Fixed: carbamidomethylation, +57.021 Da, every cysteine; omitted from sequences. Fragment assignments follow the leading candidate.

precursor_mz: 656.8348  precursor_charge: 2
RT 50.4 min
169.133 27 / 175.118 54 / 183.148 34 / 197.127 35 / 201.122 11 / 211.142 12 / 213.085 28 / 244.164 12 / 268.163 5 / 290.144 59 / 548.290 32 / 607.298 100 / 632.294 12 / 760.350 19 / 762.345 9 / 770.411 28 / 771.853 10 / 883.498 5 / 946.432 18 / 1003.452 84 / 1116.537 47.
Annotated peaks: [(175.118, "y1 +R"), (290.144, "y2 +D"), (632.294, "y5 +NLD"), (760.350, "y6 +Q"), (946.432, "y7 +W"), (1003.452, "y8 +G"), (1116.537, "y9 +L"), (607.298, "y10 2+ +P"), (197.127, "b2 +VP"), (169.133, "a2"), (183.148, "internal PL-CO"), (211.142, "internal PL"), (268.163, "internal PLG")]
Interpretation: VPLGWQNLDDR
Estimated probability: 99%
Competing matches: none in contention
PTMs: none
Monoisotopic mass: 1311.6571 Da
Mass error: -1.6 ppm
Explained intensity: 79%
Cleavages seen: 8 of 10
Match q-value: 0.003
Precursor neutral mass: 1311.655 Da
Order not shown by the fragments: N7-D9

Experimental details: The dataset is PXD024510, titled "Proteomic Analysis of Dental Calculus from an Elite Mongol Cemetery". Dental calculus demineralised and proteins extracted by SP3 modified for calculus, trypsin digestion; nanoLC on C18 HSS T3 column, Q Exactive or Q Exactive HF, data-dependent top-12 HCD. Enzyme: trypsin.